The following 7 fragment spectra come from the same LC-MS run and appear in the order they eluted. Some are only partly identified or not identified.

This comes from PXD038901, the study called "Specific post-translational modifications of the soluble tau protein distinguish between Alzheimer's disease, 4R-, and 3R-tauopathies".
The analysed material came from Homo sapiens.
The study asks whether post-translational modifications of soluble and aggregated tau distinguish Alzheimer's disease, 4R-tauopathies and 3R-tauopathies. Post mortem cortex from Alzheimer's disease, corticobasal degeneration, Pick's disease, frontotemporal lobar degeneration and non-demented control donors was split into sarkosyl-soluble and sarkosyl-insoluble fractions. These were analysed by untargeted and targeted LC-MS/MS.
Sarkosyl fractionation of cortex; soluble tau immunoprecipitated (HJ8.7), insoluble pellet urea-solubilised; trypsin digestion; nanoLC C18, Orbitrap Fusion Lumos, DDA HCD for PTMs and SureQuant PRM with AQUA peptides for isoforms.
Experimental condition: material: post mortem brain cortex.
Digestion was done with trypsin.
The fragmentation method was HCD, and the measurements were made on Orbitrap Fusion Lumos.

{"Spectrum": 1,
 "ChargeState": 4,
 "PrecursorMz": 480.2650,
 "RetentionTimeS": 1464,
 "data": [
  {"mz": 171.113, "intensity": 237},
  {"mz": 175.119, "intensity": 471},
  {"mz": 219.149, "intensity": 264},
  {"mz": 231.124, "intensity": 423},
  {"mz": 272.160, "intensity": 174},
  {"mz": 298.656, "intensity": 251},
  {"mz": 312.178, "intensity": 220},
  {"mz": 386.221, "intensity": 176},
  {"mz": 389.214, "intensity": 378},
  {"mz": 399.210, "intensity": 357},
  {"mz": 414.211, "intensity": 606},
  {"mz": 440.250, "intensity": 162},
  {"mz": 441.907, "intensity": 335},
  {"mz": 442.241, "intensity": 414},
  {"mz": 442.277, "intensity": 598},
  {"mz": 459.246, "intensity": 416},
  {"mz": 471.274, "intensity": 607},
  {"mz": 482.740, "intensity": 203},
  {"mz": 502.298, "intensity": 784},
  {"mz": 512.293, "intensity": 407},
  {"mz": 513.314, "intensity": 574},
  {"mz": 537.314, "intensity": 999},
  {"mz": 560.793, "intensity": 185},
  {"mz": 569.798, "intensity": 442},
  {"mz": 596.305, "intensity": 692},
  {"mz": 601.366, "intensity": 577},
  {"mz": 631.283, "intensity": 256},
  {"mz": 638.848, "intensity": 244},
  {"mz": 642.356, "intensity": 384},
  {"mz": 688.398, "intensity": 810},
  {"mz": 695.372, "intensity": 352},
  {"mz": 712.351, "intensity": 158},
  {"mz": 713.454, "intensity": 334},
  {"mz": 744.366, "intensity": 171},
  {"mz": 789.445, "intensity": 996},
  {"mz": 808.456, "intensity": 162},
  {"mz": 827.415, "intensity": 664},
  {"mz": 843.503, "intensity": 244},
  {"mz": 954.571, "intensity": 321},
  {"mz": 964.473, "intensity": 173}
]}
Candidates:
  RITAAEALKHPW(diox)ISHR | high, 90%
Molecular formula: C85H136N28O23 | Precursor mass error: -1.3 ppm | Cleavages seen: 9 of 15 | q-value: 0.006
Assignments: 175.119 -> y1; 312.178 -> y2; 399.210 -> y3; 512.293 -> y4; 827.415 -> y6; 414.211 -> y6++; 964.473 -> y7; 482.740 -> y7++; 638.848 -> y10++; 442.277 -> b4; 513.314 -> b5; 642.356 -> b6; 954.571 -> b9; 712.351 -> y5-H2O; 537.314 -> b10-H2O++

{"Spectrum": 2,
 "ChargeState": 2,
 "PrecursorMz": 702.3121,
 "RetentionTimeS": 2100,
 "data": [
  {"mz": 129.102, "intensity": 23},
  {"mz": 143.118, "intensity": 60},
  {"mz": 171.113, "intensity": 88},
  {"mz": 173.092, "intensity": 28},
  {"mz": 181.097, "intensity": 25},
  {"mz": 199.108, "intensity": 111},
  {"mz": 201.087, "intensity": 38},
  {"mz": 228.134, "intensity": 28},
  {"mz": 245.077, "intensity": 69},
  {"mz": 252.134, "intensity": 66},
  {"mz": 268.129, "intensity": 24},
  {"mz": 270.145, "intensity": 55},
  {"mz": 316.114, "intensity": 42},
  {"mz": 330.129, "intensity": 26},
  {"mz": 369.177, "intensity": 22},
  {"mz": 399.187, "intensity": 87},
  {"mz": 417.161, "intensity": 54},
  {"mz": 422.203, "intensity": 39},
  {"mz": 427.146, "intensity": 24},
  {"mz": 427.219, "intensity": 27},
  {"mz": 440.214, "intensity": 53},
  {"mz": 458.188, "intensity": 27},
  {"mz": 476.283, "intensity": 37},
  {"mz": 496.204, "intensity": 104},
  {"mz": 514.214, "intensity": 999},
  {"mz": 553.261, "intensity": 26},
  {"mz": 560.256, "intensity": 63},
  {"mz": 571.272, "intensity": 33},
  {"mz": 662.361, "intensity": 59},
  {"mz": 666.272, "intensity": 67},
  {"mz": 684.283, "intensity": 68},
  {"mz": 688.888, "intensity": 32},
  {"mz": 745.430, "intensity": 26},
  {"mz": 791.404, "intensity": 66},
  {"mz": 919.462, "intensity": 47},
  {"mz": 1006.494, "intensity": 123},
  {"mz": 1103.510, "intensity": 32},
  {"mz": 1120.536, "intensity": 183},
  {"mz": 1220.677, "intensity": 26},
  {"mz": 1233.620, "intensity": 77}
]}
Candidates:
  AEEAGIGDTPSLED | high, 90%
Molecular formula: C57H90N14O27 | Precursor mass error: -0.2 ppm | Cleavages seen: 5 of 13 | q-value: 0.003
Assignments: 560.256 -> y5; 201.087 -> b2; 330.129 -> b3; 458.188 -> b5; 571.272 -> b6; 245.077 -> y2-H2O; 553.261 -> b6-H2O; 173.092 -> a2

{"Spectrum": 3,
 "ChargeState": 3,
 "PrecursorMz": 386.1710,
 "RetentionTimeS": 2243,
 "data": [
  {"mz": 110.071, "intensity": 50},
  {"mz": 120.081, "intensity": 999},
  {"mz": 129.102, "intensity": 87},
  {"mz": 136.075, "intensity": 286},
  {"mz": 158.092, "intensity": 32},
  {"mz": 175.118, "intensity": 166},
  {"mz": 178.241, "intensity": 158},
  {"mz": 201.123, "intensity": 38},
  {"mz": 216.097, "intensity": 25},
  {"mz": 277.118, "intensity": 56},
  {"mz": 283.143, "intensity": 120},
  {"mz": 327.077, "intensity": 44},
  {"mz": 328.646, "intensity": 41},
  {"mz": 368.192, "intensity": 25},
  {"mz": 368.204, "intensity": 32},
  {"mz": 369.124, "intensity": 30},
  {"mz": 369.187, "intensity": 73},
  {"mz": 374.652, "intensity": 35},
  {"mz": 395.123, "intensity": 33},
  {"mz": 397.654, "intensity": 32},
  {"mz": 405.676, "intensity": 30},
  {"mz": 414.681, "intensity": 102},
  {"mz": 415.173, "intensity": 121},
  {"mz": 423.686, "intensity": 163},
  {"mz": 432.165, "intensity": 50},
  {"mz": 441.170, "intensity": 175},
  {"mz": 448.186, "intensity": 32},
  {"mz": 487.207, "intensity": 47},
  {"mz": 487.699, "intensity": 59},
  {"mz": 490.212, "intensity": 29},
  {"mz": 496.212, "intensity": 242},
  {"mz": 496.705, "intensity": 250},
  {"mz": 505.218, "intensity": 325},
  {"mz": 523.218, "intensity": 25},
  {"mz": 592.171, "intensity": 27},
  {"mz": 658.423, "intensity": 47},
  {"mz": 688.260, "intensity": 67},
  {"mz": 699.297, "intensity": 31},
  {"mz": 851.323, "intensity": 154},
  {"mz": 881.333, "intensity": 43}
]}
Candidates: not identified

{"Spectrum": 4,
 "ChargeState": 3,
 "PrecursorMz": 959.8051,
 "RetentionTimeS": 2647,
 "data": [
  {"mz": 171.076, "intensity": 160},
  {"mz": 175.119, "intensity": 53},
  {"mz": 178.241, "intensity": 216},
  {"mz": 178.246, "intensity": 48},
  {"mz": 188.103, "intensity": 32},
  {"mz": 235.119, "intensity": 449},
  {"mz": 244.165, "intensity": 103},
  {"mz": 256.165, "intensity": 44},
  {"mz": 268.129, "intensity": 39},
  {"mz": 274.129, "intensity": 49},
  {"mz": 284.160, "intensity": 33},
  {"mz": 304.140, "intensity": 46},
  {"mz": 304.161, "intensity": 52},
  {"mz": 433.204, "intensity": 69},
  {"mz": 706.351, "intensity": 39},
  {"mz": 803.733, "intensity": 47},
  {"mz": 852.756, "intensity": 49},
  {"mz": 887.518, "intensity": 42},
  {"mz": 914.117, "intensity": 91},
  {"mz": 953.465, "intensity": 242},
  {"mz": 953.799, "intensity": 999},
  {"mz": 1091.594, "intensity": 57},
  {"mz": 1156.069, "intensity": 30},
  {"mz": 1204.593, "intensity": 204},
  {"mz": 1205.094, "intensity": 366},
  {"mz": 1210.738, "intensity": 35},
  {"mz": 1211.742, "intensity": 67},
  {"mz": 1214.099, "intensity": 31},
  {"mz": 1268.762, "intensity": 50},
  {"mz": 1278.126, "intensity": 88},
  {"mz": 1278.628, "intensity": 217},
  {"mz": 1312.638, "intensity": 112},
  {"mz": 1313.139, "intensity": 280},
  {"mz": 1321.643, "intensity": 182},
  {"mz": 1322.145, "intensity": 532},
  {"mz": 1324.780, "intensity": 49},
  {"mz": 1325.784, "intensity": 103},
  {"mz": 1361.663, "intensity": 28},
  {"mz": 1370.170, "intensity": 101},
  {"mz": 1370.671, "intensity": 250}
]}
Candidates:
  HPSFPTTQQLNVDRVFALYNDEER via the M+1 peak | high, 90%
Molecular formula: C127H190N36O41 | Cleavages seen: 9 of 23 | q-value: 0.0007
Assignments: 175.119 -> y1; 304.161 -> y2; 433.204 -> y3; 706.351 -> y11++; 1156.069 -> y19++; 1204.593 -> y20++; 1278.126 -> y21++; 1321.643 -> y22++; 1370.170 -> y23++; 235.119 -> b2; 1312.638 -> y22-H2O++; 1313.139 -> y22-NH3++; 1361.663 -> y23-NH3++; 304.140 -> b3-H2O; 1214.099 -> b21-NH3++; 953.465 -> prec-H2O+++; 953.799 -> prec-NH3+++; 1205.094 -> y20++ iso1; 1278.628 -> y21++ iso1; 1322.145 -> y22++ iso1; 1370.671 -> y23++ iso1

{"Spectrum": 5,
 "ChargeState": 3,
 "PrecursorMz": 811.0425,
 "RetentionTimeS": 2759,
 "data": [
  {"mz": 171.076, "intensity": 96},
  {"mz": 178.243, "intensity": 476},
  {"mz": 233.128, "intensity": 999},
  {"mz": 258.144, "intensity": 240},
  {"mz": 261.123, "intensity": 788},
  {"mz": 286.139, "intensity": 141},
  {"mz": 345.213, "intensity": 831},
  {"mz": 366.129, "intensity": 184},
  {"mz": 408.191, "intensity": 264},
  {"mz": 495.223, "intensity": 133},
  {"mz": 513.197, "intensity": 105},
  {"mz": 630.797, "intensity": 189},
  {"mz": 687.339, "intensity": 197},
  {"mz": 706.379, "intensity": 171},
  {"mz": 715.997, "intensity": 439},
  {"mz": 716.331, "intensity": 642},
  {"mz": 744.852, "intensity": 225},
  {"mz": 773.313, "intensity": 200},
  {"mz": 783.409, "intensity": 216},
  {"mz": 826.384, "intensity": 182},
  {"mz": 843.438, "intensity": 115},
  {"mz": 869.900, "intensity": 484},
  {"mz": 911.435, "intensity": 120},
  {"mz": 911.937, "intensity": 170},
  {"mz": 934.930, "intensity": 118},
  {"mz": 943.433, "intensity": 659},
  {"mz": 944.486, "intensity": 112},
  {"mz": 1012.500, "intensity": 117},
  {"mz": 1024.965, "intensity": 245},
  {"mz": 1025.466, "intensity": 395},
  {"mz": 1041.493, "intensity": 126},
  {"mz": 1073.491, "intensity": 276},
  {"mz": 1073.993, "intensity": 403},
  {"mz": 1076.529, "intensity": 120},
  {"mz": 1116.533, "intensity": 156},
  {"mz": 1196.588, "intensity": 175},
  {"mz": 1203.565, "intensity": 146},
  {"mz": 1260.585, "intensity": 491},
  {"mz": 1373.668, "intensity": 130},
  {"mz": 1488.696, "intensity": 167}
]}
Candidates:
  N(deam)GLPYFSYDLGSGDTHTM(ox)IPTK | high, 90%
Molecular formula: C108H159N25O37S | Precursor mass error: +0.3 ppm | Cleavages seen: 13 of 21 | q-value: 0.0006
Assignments: 345.213 -> y3; 706.379 -> y6; 843.438 -> y7; 944.486 -> y8; 1116.533 -> y10; 1203.565 -> y11; 1260.585 -> y12; 630.797 -> y12++; 1373.668 -> y13; 687.339 -> y13++; 1488.696 -> y14; 744.852 -> y14++; 826.384 -> y15++; 869.900 -> y16++; 1024.965 -> y18++; 1073.491 -> y19++; 715.997 -> y19+++; 286.139 -> b3; 1041.493 -> y9-H2O; 1196.588 -> y12-CH4SO; 258.144 -> a3; 233.128 -> int. PY-CO; 261.123 -> int. PY; 366.129 -> int. SYD; 408.191 -> int. PYF; 495.223 -> int. PYFS; 513.197 -> int. FSYD; 773.313 -> int. PYFSYD; 716.331 -> y19+++ iso1; 1025.466 -> y18++ iso1; 1073.993 -> y19++ iso1

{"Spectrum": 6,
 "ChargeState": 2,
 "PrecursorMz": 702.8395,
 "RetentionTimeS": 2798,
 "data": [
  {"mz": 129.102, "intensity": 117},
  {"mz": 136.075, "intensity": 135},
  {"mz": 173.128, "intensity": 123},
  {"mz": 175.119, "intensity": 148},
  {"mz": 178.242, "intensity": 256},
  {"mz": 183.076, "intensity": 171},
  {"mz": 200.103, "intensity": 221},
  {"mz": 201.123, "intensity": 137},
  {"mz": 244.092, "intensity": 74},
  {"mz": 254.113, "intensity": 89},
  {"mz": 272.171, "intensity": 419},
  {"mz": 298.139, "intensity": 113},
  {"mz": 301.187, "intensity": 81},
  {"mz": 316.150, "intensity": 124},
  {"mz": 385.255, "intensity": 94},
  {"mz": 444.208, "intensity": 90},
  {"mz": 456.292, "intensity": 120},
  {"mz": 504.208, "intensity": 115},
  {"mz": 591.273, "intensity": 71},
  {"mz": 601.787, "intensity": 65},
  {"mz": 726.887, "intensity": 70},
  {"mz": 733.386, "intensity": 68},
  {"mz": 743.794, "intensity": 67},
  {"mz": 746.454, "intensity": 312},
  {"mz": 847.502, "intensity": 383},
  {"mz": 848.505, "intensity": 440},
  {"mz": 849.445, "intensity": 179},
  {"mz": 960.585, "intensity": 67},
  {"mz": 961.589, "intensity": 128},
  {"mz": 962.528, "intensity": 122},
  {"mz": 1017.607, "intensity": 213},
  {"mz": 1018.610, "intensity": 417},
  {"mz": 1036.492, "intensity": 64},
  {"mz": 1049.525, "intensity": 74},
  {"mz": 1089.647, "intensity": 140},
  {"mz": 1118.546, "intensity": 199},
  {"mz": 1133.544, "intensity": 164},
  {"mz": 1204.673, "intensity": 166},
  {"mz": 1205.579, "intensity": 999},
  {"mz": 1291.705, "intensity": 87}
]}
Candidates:
  PSSPSESPTFSPGK | moderate, 75%
Assignments: 301.187 -> y3; 733.386 -> y7; 1036.492 -> y10; 1133.544 -> y11; 129.102 -> y1-H2O; 601.787 -> y12-H2O++; 254.113 -> b3-H2O

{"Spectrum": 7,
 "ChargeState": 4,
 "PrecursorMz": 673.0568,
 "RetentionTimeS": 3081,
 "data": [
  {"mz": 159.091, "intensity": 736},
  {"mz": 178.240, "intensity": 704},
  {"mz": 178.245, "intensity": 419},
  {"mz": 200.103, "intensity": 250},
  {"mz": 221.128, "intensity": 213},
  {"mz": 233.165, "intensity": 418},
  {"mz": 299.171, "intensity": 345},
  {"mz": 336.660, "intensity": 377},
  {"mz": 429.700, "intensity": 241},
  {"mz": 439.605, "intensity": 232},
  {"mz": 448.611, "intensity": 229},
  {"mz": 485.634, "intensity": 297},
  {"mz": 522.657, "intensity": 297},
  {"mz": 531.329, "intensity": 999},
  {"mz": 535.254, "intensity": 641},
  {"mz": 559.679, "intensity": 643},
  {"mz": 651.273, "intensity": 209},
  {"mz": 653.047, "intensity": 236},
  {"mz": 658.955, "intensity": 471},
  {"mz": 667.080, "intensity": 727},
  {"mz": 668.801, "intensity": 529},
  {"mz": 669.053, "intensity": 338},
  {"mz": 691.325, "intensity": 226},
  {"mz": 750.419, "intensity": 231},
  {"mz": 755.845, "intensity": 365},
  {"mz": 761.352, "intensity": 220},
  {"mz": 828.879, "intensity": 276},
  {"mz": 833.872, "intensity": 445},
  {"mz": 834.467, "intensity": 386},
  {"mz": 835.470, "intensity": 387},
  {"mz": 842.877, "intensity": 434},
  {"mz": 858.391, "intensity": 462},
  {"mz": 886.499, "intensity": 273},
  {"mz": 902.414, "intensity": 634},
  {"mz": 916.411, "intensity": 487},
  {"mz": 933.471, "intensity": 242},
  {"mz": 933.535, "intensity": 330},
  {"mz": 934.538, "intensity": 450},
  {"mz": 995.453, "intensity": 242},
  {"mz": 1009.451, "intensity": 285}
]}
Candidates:
  AQELQQTGVLGAFESSFWHMQEK plus a calcium ion in place of two protons (+37.947 Da), site not determined | very low, 25%
Assignments: 535.254 -> y4; 336.660 -> y5++; 858.391 -> y6; 429.700 -> y6++; 200.103 -> b2; 668.801 -> prec-NH3++++; 159.091 -> W immonium; 669.053 -> prec-NH3++++ iso1